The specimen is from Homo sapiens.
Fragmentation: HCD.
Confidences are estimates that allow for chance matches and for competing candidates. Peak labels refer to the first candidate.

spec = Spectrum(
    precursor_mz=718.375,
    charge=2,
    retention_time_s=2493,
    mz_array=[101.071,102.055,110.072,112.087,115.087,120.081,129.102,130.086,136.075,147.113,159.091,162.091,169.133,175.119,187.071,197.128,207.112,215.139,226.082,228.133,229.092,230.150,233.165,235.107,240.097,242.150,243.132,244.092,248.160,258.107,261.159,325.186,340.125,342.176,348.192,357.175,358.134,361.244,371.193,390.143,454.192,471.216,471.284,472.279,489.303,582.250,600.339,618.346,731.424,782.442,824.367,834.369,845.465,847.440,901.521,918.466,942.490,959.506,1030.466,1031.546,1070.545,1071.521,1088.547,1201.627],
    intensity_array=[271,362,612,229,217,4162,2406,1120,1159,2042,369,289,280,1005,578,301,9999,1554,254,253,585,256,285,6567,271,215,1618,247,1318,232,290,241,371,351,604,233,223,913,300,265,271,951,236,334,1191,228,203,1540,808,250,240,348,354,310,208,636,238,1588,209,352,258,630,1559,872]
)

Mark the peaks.
y1 (147.11), y2 (248.16), y3 (361.24), y4 (489.30), y5 (618.35), y6 (731.42), y7 (845.47), y8 (959.51), y9 (1088.55), y10 (1201.63), b2 (235.11), b3 (348.19), y1-H2O (129.10), y1-NH3 (130.09), y2-H2O (230.15), y4-NH3 (472.28), y5-H2O (600.34), y8-NH3 (942.49), y9-H2O (1070.55), y9-NH3 (1071.52), a2 (207.11), int. LT-H2O (197.13), int. LT (215.14), int. EN-H2O (226.08), int. NL (228.13), int. NN (229.09), int. FL-CO (233.17), int. EQ-H2O (240.10), int. QL (242.15), int. LE (243.13), int. EN (244.09), int. EQ (258.11), int. FL (261.16), int. ENN-H2O (340.13), int. NNL (342.18), int. LEN (357.18), int. ENN (358.13), int. LEQ (371.19), int. LENN (471.22), Q immonium (101.07), E immonium (102.06), F immonium (120.08)

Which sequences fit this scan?
SFLENNLEQLTK
Conf.: 99%
Competing matches: none

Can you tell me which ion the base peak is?
Ion: a2. m/z: 207.112. Corresponds to the first 2 residues (SF), charge 1+, minus CO.

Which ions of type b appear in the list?
b2 and b3.

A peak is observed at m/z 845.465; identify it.
The signal at m/z 845.465 corresponds to y7, namely the last 7 residues (NLEQLTK), charge 1+.

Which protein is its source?
Kinesin-1 heavy chain (KIF5B, P33176), residues 833 to 844 (shared; other genes: 2).